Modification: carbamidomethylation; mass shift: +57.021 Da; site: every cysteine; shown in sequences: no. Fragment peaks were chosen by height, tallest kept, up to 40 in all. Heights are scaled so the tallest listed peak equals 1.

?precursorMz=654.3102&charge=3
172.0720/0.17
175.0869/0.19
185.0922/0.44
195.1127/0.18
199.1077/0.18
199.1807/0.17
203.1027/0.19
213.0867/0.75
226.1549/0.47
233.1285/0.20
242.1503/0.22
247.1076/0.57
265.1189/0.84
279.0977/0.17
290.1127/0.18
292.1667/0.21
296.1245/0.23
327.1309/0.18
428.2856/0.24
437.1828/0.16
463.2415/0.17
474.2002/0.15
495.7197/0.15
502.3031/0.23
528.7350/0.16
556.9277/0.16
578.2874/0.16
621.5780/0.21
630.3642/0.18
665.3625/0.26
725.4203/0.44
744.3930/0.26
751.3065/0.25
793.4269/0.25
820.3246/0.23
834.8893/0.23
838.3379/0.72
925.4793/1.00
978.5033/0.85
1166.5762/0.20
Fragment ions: 279.0977 (y(2)-NH3), 296.1245 (y(2)), 327.1309 (int(PDN)), 463.2415 (y(7)++), 474.2002 (b(4)), 502.3031 (int(PYKI)), 630.3642 (int(PYKIQ)), 665.3625 (y(5)), 751.3065 (b(6)), 793.4269 (int(PYKIQY)), 820.3246 (b(7)-H2O), 838.3379 (b(7)), 925.4793 (y(7))
Sequence: FPDNYNSPTPYKIQYN, 0.90
Molecular formula: C91H125N21O28
Monoisotopic mass: 1959.9003 Da
Precursor error: +4.3 ppm
Cleavages seen: 6 of 15
Protein match: Receptor-type tyrosine-protein phosphatase S (Ptprs, B0V2N1)
Position in protein: 1031-1046
Precursor neutral mass: 1959.909 Da

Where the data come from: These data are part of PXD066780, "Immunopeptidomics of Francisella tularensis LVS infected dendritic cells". MHC-II (I-Ab) complexes were immunoprecipitated with Y-3P antibody, acid-eluted and cleaned by SCX and C18 solid-phase extraction. Bacterial pellets were lysed in SDC and digested with Lys-C/trypsin. Nano-LC C18 reversed phase with positive-mode HCD DDA on a Q Exactive. Enzyme: none (no digestion step). Measurements were performed with Q Exactive as the instrument.